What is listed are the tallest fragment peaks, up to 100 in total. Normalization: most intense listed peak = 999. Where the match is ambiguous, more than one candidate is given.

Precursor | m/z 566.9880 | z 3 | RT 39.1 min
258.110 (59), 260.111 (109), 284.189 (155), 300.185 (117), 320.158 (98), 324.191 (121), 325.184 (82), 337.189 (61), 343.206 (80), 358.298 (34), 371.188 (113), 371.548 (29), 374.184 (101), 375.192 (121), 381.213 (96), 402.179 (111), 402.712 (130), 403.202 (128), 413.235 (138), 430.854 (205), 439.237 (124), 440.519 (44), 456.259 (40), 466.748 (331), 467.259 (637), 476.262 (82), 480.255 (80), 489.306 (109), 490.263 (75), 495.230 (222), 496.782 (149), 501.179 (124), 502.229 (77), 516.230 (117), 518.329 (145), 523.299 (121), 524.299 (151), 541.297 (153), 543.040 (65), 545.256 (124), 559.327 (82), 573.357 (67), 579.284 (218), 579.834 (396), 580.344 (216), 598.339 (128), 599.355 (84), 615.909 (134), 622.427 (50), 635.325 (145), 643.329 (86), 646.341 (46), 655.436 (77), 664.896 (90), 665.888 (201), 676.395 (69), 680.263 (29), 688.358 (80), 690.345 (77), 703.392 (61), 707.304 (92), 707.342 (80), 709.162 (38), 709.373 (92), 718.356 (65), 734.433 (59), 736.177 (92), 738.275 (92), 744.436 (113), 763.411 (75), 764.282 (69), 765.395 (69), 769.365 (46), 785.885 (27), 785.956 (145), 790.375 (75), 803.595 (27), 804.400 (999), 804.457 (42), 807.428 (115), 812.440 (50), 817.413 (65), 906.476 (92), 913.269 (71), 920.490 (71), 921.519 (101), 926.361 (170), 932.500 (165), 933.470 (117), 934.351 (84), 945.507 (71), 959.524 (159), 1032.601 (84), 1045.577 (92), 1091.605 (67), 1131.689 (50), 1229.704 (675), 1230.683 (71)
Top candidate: GAELVALIKPQFEAGR 0.99
Modifications: none; Elemental formula: C77H127N21O22; Theoretical neutral mass: 1697.9465 Da; Mass error: -2.5 ppm; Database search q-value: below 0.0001; Organism: Caulobacter vibrioides; Measured neutral mass: 1697.942 Da; Order not shown by the fragments: G1-A2, F12-R16
Ion assignments: 258.110 is b_3, 371.188 is b_4, 466.748 is y_8^2+, 502.229 is int PQFE, 523.299 is y_9^2+, 541.297 is b_6, 579.284 is y_5, 579.834 is y_10^2+, 664.896 is y_12^2+, 707.342 is y_6, 785.956 is y_14^2+, 804.400 is y_7, 932.500 is y_8, 1045.577 is y_9, 1229.704 is y_11

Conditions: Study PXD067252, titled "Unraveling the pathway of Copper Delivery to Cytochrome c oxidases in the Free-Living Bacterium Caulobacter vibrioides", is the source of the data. Taxonomy: Caulobacter vibrioides NA1000. Conditions of this sample: strain: NA1000; material: whole cells. Digested with trypsin. The mass spectrometer was timsTOF Pro.